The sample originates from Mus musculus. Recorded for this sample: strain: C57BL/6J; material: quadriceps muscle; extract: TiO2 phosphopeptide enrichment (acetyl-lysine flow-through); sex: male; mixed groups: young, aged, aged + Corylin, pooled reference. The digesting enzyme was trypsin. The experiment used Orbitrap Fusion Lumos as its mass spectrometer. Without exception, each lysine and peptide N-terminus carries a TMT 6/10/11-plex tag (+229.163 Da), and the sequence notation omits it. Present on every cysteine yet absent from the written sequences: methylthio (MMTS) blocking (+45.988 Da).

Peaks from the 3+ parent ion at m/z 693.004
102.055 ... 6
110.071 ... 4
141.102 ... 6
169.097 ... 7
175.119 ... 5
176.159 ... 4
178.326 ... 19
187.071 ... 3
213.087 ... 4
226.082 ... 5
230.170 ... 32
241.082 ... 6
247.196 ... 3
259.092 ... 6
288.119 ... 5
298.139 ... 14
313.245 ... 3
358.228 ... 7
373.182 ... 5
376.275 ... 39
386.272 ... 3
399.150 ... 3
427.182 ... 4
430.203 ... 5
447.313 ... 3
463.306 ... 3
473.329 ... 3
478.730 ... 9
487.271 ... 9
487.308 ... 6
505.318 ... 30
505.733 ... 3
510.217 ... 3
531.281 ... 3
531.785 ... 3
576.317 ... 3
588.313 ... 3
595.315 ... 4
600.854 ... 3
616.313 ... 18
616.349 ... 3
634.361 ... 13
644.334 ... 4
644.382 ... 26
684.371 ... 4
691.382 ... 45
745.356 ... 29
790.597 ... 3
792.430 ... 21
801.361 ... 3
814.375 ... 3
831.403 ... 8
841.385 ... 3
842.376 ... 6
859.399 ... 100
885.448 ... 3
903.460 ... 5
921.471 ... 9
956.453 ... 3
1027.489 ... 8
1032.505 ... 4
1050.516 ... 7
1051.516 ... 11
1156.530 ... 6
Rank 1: QEEENPAEETGEEK
Assignment confidence: 99%
Modifications: only the fixed ones | Chemical formula: C80[13C]8H139N19[15N]2O36 | Theoretical neutral mass: 2075.9901 Da | Share of listed intensity explained: 75% | Bonds covered: 13 of 13 | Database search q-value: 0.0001 | Protein's organism: Mus musculus | Precursor neutral mass: 2075.990 Da | Residues whose order the peaks leave open: none
Ions assigned: 859.399 b5; 691.382 y4; 376.275 y1; 230.170 tag ion; 505.318 y2; 745.356 b4; 792.430 y5; 616.313 b3; 298.139 int PAE; 634.361 y3; 921.471 y6; 487.271 b2; 831.403 a5; 1027.489 b7; 358.228 b1; 1050.516 y7; 169.097 int PA; 259.092 int EE; 241.082 int EE-H2O; 102.055 imm. E; 842.376 b5-NH3; 1156.530 b8; 141.102 int PA-CO; 487.308 y2-H2O; 288.119 int ETG; 903.460 y6-H2O; 1032.505 y7-H2O; 427.182 int PAEE; 841.385 b5-H2O; 616.349 y3-H2O; 187.071 int GE; 956.453 b6; 588.313 a3